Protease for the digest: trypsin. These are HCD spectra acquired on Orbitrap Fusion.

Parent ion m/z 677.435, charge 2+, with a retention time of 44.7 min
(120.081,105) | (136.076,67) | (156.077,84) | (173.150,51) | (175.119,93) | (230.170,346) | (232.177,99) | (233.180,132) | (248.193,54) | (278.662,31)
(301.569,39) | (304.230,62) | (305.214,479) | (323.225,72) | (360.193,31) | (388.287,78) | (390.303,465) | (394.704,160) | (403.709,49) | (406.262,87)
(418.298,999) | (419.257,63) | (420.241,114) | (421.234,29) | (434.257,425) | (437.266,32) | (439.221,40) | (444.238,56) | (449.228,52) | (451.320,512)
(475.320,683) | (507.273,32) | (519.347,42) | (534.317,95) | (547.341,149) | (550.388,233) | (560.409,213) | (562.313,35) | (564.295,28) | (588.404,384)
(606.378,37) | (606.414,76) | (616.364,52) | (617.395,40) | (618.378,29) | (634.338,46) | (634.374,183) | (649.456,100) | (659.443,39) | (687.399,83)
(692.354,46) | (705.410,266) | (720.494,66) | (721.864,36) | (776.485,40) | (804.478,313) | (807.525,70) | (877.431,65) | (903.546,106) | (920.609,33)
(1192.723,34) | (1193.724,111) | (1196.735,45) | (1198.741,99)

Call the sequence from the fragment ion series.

With a charge of 2+, the precursor at m/z 677.435 amounts to 1352.855 Da as a neutral molecule.

y ladder, starting at 19.018 for water plus a proton, read from the C-terminus:
y1 451.320: +432.302 = K(+304.21)
y2 550.388: +99.068 = V
y3 649.456: +99.068 = V
y4 720.494: +71.038 = A
y5 807.525: +87.031 = S
y6 920.609: +113.084 = L/I
From the final y ion to the full peptide (MH+): 433.25 = E with the terminal +304.21

Reading the b ions from the N-terminus, with a proton (1.007) as the start:
b1 434.257: +433.250 = E with the terminal +304.21
b2 547.341: +113.084 = L/I
b3 634.374: +87.033 = S
b4 705.410: +71.036 = A
b5 804.478: +99.068 = V
b6 903.546: +99.068 = V
How far from the last b ion to MH+ minus water? 432.31 = K(+304.21)

The sequence assigned to this spectrum is [+304.2071]-ELSAVVK[+304.2071], and its computed mass is 1352.852 Da. Caveat: nothing in these steps tells L from I.

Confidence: 0.99
Ions assigned: 451.320 (y1) | 550.388 (y2) | 649.456 (y3) | 720.494 (y4) | 807.525 (y5) | 920.609 (y6) | 434.257 (b1) | 547.341 (b2) | 634.374 (b3) | 705.410 (b4) | 804.478 (b5) | 903.546 (b6) | 616.364 (b3-18) | 687.399 (b4-18) | 406.262 (a1) | 519.347 (a2) | 606.378 (a3) | 776.485 (a5) | 305.214 (whole tag)